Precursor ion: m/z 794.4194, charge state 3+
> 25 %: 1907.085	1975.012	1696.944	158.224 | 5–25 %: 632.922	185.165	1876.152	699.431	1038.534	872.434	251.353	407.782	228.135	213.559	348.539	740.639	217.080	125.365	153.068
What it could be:
- DTEEPLPVKESDQTLAALLSPK, probability 60%
Annotation: 699.431 y7, 1696.944 y16, 1907.085 y18, 217.080 b2

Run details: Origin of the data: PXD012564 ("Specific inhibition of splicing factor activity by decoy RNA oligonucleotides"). In terms of species, the sample is from Homo sapiens. Sample details: strain: HEK293; material: nuclear extract; extract: biotinylated RNA oligonucleotide pull-down. Protease for the digest: trypsin. The instrument was Q Exactive. Fragment m/z values are singly charged equivalents where a charge could be assigned, and as recorded otherwise.